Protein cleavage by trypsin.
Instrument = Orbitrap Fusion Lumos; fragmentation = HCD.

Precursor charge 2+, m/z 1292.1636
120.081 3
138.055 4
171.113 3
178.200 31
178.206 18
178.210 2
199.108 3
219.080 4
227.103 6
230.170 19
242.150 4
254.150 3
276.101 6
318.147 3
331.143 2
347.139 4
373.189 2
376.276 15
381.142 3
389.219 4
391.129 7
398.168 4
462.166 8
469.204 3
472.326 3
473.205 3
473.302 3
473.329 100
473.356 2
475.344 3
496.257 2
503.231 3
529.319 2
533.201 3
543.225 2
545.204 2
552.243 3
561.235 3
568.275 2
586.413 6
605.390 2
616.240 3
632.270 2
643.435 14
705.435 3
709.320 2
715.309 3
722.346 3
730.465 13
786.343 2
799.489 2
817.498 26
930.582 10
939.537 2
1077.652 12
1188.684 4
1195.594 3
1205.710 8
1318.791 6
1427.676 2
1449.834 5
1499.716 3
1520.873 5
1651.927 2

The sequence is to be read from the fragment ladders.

The precursor ion at m/z 1292.1636 carries charge 2+, so its neutral mass is 2582.313 Da.

y ladder, read from the C-terminal end, beginning with water plus a proton (19.018):
y1 376.276: +357.258 = K(+229.16)
y2 473.329: +97.053 = P
y3 586.413: +113.084 = L/I
y4 643.435: +57.022 = G
y5 730.465: +87.030 = S
y6 817.498: +87.033 = S
y7 930.582: +113.084 = L/I
y8 1077.652: +147.070 = F
y9 1205.710: +128.058 = Q
y10 1318.791: +113.081 = L/I
y11 1449.834: +131.043 = M
y12 1520.873: +71.039 = A
y13 1651.927: +131.054 = M
From the last y ion up to MH+: 931.39 = residues not identified by this step

With a proton (1.007) as the starting point, the b ladder from the N-terminus reads:
b2 171.113: +170.106 = a gap (could be A + V, or G + L/I, in either order)
b3 318.147: +147.034 = M(+15.99)
b5 561.235: +243.088 = a gap (could be D + Q, or E + N, or G + W, in either order)
b6 632.270: +71.035 = A

Joining the ladders at b 632.270 and y 1651.927: 300.13 = a gap (could be H + Y, or N + W, in either order)

These singly charged ions give only part of the sequence: <gap 170.106>M[+15.9949]<gap 243.088>A<gap 300.13>MAMLQFLSSGLPK[+229.1629]. Read L as L or I.

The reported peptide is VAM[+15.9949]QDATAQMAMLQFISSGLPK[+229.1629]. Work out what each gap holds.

170.106: VA, 170.106 by calculation
243.088: QD, 243.086 by calculation
300.13: TAQ, 300.143 by calculation
The whole peptide comes to 2582.311 Da, against 2582.313 measured.

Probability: 99%
What each peak is: 473.329 [y2], 817.498 [y6], 230.170 [whole tag], 376.276 [y1], 643.435 [y4], 730.465 [y5], 1077.652 [y8], 930.582 [y7], 1205.710 [y9], 462.166 [int. AM[+15.9949]QD], 391.129 [int. M[+15.9949]QD], 1318.791 [y10], 586.413 [y3], 276.101 [int. M[+15.9949]Q], 1449.834 [y11], 1520.873 [y12], 389.219 [int. LQF], 1188.684 [y9-NH3], 219.080 [int. AM[+15.9949]], 242.150 [int. LQ], 347.139 [int. AM[+15.9949]Q], 561.235 [b5], 171.113 [b2], 715.309 [b7-H2O], 318.147 [b3], 120.081 [imm F], 254.150 [b3-CH4SO], 1651.927 [y13], 568.275 [b6-CH4SO], 331.143 [int. AQM], 543.225 [b5-H2O], 786.343 [b8-H2O], 373.189 [int. MLQ], 632.270 [b6], 799.489 [y6-H2O]